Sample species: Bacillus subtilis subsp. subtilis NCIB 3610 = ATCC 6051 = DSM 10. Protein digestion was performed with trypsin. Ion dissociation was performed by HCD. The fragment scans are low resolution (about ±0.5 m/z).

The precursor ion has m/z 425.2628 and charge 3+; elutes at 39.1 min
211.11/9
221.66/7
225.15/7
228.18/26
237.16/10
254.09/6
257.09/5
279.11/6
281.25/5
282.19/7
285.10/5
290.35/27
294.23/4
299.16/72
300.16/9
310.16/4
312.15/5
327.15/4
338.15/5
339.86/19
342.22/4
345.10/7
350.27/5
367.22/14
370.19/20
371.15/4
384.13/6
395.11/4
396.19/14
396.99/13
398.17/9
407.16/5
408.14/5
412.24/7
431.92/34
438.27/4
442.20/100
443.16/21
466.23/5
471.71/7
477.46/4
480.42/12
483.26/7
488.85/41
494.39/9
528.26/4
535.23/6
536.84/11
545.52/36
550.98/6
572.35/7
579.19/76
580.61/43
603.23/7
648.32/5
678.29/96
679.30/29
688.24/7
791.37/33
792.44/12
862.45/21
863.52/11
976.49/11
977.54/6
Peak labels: 345.10: y3 +AVR, 442.20: y4 +P, 579.19: y5 +H, 678.29: y6 +V, 339.86: y6++, 791.37: y7 +I, 396.19: y7++, 862.45: y8 +A, 431.92: y8++, 976.49: y9 +N, 488.85: y9++, 545.52: y10++ +L, 580.61: y11++ +A, 412.24: b4, 483.26: b5 +A, 299.16: b6++ +I, 257.09: y2-NH3, 327.15: y3-H2O, 395.11: b4-NH3, 466.23: b5-NH3, 443.16: y4 isotope, 679.30: y6 isotope, 792.44: y7 isotope, 863.52: y8 isotope, 977.54: y9 isotope
Putative IDs:
* LALNAIVHPAVR [99%]
Modified residues: none
Molecular formula: C58H100N18O14
Precursor error: -0.1 ppm
Intensity explained: 69%
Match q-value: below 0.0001
From protein: Dephospho-CoA kinase (coaE, O34932)
Taxon: Bacillus subtilis
Residues the ladder does not order: A10-R12